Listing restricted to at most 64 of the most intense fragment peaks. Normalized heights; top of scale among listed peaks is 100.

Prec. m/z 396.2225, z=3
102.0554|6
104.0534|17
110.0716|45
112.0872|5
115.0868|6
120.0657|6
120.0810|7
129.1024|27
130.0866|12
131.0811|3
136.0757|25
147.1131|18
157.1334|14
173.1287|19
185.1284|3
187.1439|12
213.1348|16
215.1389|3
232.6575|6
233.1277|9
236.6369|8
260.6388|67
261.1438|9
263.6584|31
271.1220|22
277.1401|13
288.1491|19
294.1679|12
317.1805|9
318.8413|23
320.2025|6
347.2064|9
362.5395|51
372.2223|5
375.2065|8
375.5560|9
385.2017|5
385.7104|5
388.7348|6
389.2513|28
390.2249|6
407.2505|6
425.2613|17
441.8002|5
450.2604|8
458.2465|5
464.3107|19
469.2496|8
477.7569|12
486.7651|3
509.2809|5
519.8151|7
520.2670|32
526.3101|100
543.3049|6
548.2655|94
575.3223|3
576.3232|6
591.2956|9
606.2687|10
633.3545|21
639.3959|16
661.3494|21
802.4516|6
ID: MRPYIHRLT [firm]
PTMs: none
Molecular formula: C53H87N17O12S
Precursor mass error: +1.3 ppm
Cleavages seen: 7 of 8
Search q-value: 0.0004
Protein: Tenascin-R (Tnr, Q8BYI9)
Precursor neutral mass: 1185.646 Da
Peak labels: 526.3101 (y4), 548.2655 (b4), 110.0716 (imm(H)), 520.2670 (a4), 263.6584 (y4++), 389.2513 (y3), 136.0757 (imm(Y)), 271.1220 (b2-NH3), 633.3545 (a5), 661.3494 (b5), 288.1491 (b2), 104.0534 (imm(M)), 639.3959 (y5), 294.1679 (internal HR), 477.7569 (b7++), 450.2604 (y7++), 469.2496 (b7-NH3++), 320.2025 (y5++), 407.2505 (internal IHR), 120.0657 (y1), 102.0554 (y1-H2O), 802.4516 (y6), 385.2017 (b3), 509.2809 (y4-NH3), 112.0872 (imm(R-NH3)), 372.2223 (y3-NH3), 215.1389 (y2-H2O)

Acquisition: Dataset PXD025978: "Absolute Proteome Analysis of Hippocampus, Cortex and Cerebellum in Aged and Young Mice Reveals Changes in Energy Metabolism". Origin (species): Mus musculus. Experimental condition: strain: C57BL/10J; extract: SDS lysate, MED FASP LysC and trypsin digest. Enzyme: trypsin. Recorded with HCD fragmentation (instrument: Q Exactive HF).